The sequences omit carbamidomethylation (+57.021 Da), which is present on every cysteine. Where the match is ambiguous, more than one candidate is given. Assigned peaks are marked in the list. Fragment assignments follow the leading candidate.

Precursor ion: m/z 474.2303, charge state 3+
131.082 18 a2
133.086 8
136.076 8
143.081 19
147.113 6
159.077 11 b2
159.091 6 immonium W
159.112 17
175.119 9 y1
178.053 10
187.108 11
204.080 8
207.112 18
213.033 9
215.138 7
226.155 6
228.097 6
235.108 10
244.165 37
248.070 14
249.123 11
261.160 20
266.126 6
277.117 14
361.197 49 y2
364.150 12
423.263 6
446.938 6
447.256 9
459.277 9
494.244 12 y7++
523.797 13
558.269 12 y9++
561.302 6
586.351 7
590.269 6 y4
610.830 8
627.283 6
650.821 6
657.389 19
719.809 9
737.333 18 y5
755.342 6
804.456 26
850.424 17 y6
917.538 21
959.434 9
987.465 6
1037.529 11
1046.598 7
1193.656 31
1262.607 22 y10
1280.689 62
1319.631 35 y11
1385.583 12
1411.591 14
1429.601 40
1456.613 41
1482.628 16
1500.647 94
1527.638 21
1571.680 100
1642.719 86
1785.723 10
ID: TGFGAHLFNDWR 0.99
Modified residues: none; Formula: C66H89N19O17; Theoretical neutral mass: 1419.6684 Da; Precursor error: +0.5 ppm

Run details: For digestion, trypsin was used. Instrument of acquisition: Q Exactive Plus.